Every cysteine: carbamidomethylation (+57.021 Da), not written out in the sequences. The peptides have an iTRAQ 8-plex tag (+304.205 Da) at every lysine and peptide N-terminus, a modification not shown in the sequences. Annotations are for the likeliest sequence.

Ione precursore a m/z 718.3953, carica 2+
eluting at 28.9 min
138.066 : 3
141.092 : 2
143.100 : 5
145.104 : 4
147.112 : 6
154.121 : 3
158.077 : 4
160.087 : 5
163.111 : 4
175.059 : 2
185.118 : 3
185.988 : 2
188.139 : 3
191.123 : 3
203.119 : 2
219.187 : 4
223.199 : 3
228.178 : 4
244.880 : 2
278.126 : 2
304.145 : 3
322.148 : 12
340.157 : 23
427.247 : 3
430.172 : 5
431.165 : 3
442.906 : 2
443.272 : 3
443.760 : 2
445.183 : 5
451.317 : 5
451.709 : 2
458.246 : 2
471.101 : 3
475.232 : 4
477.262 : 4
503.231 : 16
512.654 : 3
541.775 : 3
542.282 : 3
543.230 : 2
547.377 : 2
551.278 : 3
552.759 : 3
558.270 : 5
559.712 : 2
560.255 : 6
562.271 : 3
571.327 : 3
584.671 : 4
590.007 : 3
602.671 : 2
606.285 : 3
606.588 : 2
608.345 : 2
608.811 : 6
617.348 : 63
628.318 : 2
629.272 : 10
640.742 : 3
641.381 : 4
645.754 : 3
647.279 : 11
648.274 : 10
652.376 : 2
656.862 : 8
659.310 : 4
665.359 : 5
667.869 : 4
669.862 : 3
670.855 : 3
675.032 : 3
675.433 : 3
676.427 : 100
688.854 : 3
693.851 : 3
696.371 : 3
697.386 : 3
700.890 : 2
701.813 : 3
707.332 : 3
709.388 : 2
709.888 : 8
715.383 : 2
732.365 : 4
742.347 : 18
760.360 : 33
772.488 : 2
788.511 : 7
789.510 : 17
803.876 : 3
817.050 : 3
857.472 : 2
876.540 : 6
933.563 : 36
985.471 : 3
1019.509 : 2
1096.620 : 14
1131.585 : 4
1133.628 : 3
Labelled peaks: no assignments
Call: none found
Neutral mass: 1434.776 Da

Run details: Species: Mus musculus. The study seeks proteins that bind SOD1 oligomers (trimers) in mouse tissues. Purified SOD1 proteins were coupled to magnetic beads and used as bait in pull-downs from wild-type mouse brain, spinal cord and skeletal muscle lysates, and bound proteins were identified by mass spectrometry; the runs here cover spinal cord and skeletal muscle pull-downs with two SOD1 mutant baits. Proteins were subjected to digestion with trypsin. Spectra from 5800 TOF/TOF.